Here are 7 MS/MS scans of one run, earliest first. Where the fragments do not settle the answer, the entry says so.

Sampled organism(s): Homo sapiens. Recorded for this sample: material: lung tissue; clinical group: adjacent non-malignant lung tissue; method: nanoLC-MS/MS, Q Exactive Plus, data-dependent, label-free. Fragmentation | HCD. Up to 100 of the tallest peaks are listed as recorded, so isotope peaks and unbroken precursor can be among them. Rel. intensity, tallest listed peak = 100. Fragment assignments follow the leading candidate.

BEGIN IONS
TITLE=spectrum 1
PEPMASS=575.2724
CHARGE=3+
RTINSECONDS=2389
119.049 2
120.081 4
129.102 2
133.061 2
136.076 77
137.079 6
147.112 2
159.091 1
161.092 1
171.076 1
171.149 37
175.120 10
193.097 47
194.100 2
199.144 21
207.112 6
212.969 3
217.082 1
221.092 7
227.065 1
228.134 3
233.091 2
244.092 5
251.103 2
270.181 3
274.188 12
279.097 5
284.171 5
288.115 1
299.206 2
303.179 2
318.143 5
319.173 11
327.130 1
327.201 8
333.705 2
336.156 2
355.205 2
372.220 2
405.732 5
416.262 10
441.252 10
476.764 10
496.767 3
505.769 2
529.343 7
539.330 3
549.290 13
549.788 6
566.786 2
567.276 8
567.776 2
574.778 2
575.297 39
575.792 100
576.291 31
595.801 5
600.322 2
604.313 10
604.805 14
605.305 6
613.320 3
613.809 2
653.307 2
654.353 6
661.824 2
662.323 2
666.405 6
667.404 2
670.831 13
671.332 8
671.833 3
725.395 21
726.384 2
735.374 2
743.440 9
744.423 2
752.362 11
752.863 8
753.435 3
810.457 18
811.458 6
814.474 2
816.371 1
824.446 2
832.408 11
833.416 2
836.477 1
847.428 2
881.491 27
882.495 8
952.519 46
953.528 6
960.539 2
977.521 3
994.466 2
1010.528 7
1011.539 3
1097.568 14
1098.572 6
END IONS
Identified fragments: y1 175.120 | y2 303.179 | y3 416.262 | y4 529.343 | y5 666.405 | y5²⁺ 333.705 | y6 753.435 | y7 810.457 | y7²⁺ 405.732 | y8 881.491 | y8²⁺ 441.252 | y9 1010.528 | y9²⁺ 505.769 | y10 1097.568 | y10²⁺ 549.290 | y11²⁺ 613.809 | y12²⁺ 670.831 | y13²⁺ 752.362 | b2 221.092 | y9-H2O²⁺ 496.767 | y11-H2O²⁺ 604.805 | y12-H2O²⁺ 661.824 | a2 193.097 | int(Q(+0.98)S) 217.082 | int(NQ(+0.98)) 244.092 | imm Y 136.076 | imm Y iso1 137.079 | a2 iso1 194.100 | y10²⁺ iso1 549.788 | y11-H2O²⁺ iso1 605.305 | y12-H2O²⁺ iso1 662.323 | y5 iso1 667.404 | y12²⁺ iso1 671.332 | y12²⁺ iso2 671.833 | y13²⁺ iso1 752.863 | y7 iso1 811.458 | y8 iso1 882.495 | y9 iso1 1011.539 | y10 iso1 1098.572
First choice: GYYNQ(+0.98)SEAGSHIIQR (prob. 55%); else GYYN(+0.98)QSEAGSHIIQR (prob. 45%)

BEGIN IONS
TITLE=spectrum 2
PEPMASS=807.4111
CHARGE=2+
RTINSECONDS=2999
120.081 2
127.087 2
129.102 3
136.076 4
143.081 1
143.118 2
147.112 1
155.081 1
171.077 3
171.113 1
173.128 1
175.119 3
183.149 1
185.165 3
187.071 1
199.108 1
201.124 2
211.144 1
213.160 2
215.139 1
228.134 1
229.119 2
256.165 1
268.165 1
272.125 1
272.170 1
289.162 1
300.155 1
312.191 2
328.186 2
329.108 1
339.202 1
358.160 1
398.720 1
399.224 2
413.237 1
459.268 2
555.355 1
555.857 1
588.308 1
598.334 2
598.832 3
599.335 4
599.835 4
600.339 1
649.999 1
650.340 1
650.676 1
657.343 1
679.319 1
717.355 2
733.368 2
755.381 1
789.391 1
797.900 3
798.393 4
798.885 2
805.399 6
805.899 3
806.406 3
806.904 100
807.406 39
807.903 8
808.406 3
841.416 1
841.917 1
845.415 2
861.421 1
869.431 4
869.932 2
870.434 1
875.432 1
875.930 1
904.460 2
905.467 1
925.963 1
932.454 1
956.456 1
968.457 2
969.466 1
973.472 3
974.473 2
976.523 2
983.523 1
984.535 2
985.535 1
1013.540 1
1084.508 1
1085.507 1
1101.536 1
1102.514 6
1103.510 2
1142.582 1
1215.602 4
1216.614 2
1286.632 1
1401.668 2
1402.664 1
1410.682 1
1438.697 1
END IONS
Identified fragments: y1 175.119 | y2 289.162 | y4 459.268 | y5 588.308 | y6 717.355 | y7 845.415 | y8 973.472 | y9 1102.514 | y10 1215.602 | y11 1286.632 | y12 1401.668 | b2 213.160 | b3 328.186 | b4 399.224 | y9-H2O 1084.508 | a2 185.165 | prec²⁺ 807.406 | int(LDA) 300.155 | int(LDAL) 413.237 | prec²⁺ iso1 807.903 | prec²⁺ iso2 808.406 | y8 iso1 974.473 | y9-H2O iso1 1085.507 | y9 iso1 1103.510 | y10 iso1 1216.614 | y12 iso1 1402.664
First choice: VLDALEQQEEGINR (prob. 99%)

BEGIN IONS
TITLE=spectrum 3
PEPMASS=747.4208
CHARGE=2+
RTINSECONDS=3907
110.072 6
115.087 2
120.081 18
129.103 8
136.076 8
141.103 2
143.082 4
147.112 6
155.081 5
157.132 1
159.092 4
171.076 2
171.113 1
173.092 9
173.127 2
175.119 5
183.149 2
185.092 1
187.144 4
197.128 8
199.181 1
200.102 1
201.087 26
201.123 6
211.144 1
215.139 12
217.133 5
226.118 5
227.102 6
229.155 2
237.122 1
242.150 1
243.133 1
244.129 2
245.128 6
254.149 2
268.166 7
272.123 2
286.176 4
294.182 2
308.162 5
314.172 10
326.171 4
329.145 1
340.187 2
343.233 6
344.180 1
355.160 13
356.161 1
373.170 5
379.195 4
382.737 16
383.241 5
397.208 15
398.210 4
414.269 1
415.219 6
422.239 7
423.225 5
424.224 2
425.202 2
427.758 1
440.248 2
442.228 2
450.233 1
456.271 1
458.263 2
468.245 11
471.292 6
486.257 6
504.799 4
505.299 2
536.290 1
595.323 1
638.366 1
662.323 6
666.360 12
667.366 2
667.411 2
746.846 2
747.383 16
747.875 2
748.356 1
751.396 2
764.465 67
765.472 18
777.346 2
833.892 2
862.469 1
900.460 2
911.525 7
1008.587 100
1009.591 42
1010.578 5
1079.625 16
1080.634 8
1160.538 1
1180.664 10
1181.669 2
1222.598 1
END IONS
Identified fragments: y1 147.112 | y3 343.233 | y4 414.269 | y5 471.292 | y7 667.411 | y8 764.465 | y8²⁺ 382.737 | y9 911.525 | y9²⁺ 456.271 | y10 1008.587 | y10²⁺ 504.799 | y11 1079.625 | y12 1180.664 | b2 201.087 | b3 314.172 | b4 415.219 | b5 486.257 | y1-H2O 129.103 | y2-NH3 229.155 | b4-H2O 397.208 | b5-H2O 468.245 | a2 173.092 | a3 286.176 | a5 458.263 | int(LT-CO) 187.144 | int(PV) 197.128 | int(LT) 215.139 | int(PF-CO) 217.133 | int(GAP) 226.118 | int(EL) 243.133 | int(PF) 245.128 | int(PVG) 254.149 | int(APV) 268.166 | int(PPV) 294.182 | int(ELT-H2O) 326.171 | int(ELT) 344.180 | int(PPVGA) 422.239 | int(PFPPVG) 595.323 | imm F 120.081 | y8²⁺ iso1 383.241 | b4-H2O iso1 398.210 | y10²⁺ iso1 505.299 | y8 iso1 765.472 | y10 iso1 1009.591 | y11 iso1 1080.634 | y12 iso1 1181.669
First choice: AELTAPFPPVGAPVK (prob. 99%)

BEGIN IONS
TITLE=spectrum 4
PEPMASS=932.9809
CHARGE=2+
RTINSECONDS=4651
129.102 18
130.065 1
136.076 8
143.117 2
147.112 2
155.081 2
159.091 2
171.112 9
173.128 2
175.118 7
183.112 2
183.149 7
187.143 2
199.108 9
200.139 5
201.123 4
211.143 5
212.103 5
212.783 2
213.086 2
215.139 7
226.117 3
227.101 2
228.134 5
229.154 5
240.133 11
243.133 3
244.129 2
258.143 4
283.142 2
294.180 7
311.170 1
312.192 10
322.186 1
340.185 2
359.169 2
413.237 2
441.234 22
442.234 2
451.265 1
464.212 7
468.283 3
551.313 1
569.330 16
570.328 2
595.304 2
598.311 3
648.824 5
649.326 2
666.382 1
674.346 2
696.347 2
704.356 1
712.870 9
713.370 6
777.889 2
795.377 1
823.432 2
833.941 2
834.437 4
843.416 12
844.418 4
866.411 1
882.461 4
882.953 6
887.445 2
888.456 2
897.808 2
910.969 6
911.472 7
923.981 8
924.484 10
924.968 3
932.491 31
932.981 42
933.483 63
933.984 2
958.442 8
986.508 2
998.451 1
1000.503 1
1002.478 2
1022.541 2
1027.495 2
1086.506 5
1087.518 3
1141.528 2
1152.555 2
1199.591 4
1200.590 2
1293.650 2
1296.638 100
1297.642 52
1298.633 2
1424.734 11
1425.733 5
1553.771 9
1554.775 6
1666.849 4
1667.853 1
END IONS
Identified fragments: y1 175.118 | y2 322.186 | y4 595.304 | y5 696.347 | y6 843.416 | y7 958.442 | y8 1086.506 | y9 1199.591 | y10 1296.638 | y10²⁺ 648.824 | y11 1424.734 | y11²⁺ 712.870 | y12 1553.771 | y13 1666.849 | y13²⁺ 833.941 | y14²⁺ 882.461 | b2 199.108 | b3 312.192 | b4 441.234 | b5 569.330 | b6 666.382 | b9 1022.541 | y11-NH3²⁺ 704.356 | b3-H2O 294.180 | b5-H2O 551.313 | a2 171.112 | a4 413.237 | prec-H2O²⁺ 923.981 | prec²⁺ 932.981 | int(PL-CO) 183.149 | int(TL-CO) 187.143 | int(PL) 211.143 | int(TL) 215.139 | int(EK-H2O) 240.133 | int(LE) 243.133 | int(EK) 258.143 | int(PLE) 340.185 | int(PLEK) 468.283 | b4 iso1 442.234 | b5 iso1 570.328 | y10²⁺ iso1 649.326 | y11²⁺ iso1 713.370 | y6 iso1 844.418 | prec-H2O²⁺ iso1 924.484 | prec²⁺ iso1 933.483 | prec²⁺ iso2 933.984 | y8 iso1 1087.518 | y9 iso1 1200.590 | y10 iso1 1297.642 | y11 iso1 1425.733 | y12 iso1 1554.775 | y13 iso1 1667.853
First choice: TPLEKPLQN(+0.98)FTLC(+57.02)FR (prob. 98%)

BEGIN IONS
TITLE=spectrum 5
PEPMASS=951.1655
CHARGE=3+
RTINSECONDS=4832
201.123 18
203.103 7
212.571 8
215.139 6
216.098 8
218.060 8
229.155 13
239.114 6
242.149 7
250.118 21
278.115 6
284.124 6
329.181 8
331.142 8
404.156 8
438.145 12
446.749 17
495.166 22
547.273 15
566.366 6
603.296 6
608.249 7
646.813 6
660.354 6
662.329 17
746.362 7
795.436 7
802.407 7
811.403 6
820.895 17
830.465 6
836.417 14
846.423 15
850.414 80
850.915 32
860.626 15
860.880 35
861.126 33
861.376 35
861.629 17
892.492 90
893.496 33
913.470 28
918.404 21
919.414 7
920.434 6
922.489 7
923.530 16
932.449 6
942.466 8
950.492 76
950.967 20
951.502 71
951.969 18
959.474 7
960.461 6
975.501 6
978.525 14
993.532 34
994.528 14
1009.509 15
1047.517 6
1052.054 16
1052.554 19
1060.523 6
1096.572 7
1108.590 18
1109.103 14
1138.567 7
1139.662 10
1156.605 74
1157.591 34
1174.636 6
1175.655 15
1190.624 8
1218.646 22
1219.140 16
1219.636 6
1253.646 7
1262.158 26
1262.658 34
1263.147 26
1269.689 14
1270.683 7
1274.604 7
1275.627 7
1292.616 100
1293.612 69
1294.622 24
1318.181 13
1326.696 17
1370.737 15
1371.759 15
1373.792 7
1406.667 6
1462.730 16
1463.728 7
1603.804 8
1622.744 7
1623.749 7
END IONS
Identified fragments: y7 795.436 | y8 892.492 | y8²⁺ 446.749 | y9 993.532 | y10 1156.605 | y11 1269.689 | y12 1370.737 | y17²⁺ 978.525 | y18²⁺ 1052.054 | y19²⁺ 1108.590 | y21²⁺ 1218.646 | y22²⁺ 1262.158 | b2 201.123 | b3 329.181 | y10-H2O 1138.567 | y16-NH3²⁺ 913.470 | y22-NH3²⁺ 1253.646 | y8 iso1 893.496 | y9 iso1 994.528 | y18²⁺ iso1 1052.554 | y21²⁺ iso1 1219.140 | y21²⁺ iso2 1219.636 | y22²⁺ iso1 1262.658 | y11 iso1 1270.683
First choice: SLQSGYLFIQTDKTIYTPGSTVLYR (prob. 99%)

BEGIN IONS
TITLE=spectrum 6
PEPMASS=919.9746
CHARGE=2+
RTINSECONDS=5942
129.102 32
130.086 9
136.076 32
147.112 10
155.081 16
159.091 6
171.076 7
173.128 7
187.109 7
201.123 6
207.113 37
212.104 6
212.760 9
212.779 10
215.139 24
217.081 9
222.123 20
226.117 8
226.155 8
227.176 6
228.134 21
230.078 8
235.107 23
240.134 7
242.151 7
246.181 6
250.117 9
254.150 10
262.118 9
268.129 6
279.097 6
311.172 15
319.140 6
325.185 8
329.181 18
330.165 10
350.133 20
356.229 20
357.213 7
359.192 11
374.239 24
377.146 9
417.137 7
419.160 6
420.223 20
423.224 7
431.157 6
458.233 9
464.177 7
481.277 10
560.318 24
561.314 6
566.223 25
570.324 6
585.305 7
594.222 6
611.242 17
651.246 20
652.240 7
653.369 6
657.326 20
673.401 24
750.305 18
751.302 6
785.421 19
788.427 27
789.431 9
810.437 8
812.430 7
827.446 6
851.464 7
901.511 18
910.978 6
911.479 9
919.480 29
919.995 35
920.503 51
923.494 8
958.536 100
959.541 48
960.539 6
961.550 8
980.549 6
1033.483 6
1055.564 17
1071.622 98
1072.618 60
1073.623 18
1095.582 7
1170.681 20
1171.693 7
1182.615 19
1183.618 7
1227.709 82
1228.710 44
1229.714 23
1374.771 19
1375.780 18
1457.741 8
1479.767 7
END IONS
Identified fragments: y1 147.112 | y2 246.181 | y3 374.239 | y4 560.318 | y5 673.401 | y6 788.427 | y7 901.511 | y8 958.536 | y9 1071.622 | y10 1170.681 | y11 1227.709 | y12 1374.771 | b2 235.107 | b3 350.133 | b4 464.177 | b5 611.242 | y1-H2O 129.102 | y1-NH3 130.086 | y3-H2O 356.229 | y3-NH3 357.213 | b5-NH3 594.222 | b7-NH3 750.305 | a2 207.113 | prec²⁺ 919.480 | int(QV) 228.134 | int(DN) 230.078 | int(NF) 262.118 | int(YD) 279.097 | int(NFG) 319.140 | int(DNF) 377.146 | imm Y 136.076 | imm W 159.091 | b7-NH3 iso1 751.302 | y6 iso1 789.431 | y8 iso1 959.541 | y8 iso2 960.539 | y9 iso1 1072.618 | y9 iso2 1073.623 | y10 iso1 1171.693 | y11 iso1 1228.710 | y11 iso2 1229.714 | y12 iso1 1375.780
First choice: AYDNFGVLGLDLWQVK with an M+1 precursor (prob. 90%)

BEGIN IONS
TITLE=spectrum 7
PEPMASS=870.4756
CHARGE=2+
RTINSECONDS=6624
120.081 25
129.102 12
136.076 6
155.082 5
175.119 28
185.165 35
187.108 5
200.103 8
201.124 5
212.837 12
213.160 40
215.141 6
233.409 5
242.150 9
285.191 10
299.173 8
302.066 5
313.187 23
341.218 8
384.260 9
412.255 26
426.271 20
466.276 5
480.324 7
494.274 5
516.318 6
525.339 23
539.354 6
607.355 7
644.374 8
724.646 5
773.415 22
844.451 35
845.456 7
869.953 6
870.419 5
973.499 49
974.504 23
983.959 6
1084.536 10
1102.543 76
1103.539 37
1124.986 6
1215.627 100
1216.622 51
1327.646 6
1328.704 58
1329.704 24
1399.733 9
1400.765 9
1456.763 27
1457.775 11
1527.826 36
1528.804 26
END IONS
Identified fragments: y1 175.119 | y4 516.318 | y5 644.374 | y6 773.415 | y7 844.451 | y8 973.499 | y9 1102.543 | y10 1215.627 | y11 1328.704 | y12 1399.733 | y13 1456.763 | b2 213.160 | b4 341.218 | b5 412.255 | b6 525.339 | y9-H2O 1084.536 | a2 185.165 | a5 384.260 | int(AGA) 200.103 | int(QL) 242.150 | int(LAGA) 313.187 | y7 iso1 845.456 | y8 iso1 974.504 | y9 iso1 1103.539 | y10 iso1 1216.622 | y11 iso1 1329.704 | y13 iso1 1457.775
First choice: VLAGALLEEAEQLLDR (prob. 99%)